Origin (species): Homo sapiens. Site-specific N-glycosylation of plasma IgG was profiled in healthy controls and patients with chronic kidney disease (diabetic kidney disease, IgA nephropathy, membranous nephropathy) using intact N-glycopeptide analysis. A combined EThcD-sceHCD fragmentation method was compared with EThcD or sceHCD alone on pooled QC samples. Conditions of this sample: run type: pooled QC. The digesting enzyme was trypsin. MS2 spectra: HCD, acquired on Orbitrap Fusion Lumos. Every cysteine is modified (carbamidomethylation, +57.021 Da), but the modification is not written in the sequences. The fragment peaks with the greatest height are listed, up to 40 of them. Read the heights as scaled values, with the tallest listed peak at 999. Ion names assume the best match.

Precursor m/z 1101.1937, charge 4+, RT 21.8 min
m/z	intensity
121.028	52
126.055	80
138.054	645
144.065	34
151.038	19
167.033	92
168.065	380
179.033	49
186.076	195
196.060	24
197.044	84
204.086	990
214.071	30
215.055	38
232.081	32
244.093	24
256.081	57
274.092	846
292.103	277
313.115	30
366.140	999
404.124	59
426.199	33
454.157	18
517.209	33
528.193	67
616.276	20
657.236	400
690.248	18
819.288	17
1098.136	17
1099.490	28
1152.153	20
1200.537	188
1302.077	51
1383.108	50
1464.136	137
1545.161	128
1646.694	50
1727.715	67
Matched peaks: 366.140 -> oxonium HexHexNAc, 204.086 -> oxonium HexNAc, 274.092 -> oxonium NeuAc-H2O, 138.054 -> oxonium HexNAc fragment, 657.236 -> oxonium HexHexNAcNeuAc, 168.065 -> oxonium HexNAc-2H2O, 292.103 -> oxonium NeuAc, 186.076 -> oxonium HexNAc-H2O, 1200.537 -> Y1++, 1464.136 -> Y4++, 1545.161 -> Y5++, 528.193 -> oxonium Hex2HexNAc, 404.124 -> b3, 1302.077 -> Y2++, 1383.108 -> Y3++, 144.065 -> oxonium HexNAc fragment, 517.209 -> b4, 244.093 -> b2, 616.276 -> b5
Sequences that fit: {"DQCIVDDITYNVN[Glycan:HexNAc4Hex5NeuAc2]DTFHK": 0.90}
Mods: an N-glycan of composition HexNAc4Hex5NeuAc2 on N13; Precursor error: -1.4 ppm; Intensity explained: 87%; Backbone bonds with an ion: 4 of 17; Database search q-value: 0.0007; Protein match: Fibronectin (FN1, P02751); Position in protein: 516-533; Measured neutral mass: 4400.746 Da